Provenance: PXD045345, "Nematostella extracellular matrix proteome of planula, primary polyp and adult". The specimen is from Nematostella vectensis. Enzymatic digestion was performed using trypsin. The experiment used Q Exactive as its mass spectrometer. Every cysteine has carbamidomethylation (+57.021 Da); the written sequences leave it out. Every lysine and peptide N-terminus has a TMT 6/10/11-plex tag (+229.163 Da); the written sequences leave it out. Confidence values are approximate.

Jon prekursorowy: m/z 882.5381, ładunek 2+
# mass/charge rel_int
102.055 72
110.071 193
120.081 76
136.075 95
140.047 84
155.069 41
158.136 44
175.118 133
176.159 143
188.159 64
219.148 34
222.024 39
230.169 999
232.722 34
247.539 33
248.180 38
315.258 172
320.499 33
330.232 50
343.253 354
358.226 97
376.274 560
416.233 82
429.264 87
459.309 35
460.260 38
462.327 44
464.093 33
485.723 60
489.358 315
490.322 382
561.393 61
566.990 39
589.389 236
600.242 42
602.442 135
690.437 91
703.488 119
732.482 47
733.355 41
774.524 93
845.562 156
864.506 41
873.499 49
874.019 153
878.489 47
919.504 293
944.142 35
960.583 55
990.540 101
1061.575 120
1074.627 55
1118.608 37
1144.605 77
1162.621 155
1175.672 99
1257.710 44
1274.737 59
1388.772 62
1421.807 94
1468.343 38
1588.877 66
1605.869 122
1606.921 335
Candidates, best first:
* LFVTNDAATIIK (0.99)
PTMs: only the fixed ones; Elemental formula: C76[13C]8H140N16[15N]2O22; Theoretical neutral mass: 1763.0599 Da; Bonds covered: 11 of 11; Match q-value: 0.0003; Protein: T-complex protein 1 subunit theta (NEMVEDRAFT_v1g244189, A7SBU6); Location: 62-73
Peak labels: 376.274 (y1); 489.358 (y2); 602.442 (y3); 703.488 (y4); 774.524 (y5); 845.562 (y6); 960.583 (y7); 1074.627 (y8); 1175.672 (y9); 1274.737 (y10); 1421.807 (y11); 343.253 (b1); 490.322 (b2); 589.389 (b3); 690.437 (b4); 919.504 (b6); 990.540 (b7); 1061.575 (b8); 1162.621 (b9); 1388.772 (b11); 1144.605 (b9-H2O); 1257.710 (b10-H2O); 315.258 (a1); 462.327 (a2); 561.393 (a3); 874.019 (parent-NH3++); 120.081 (immonium F); 230.169 (whole tag)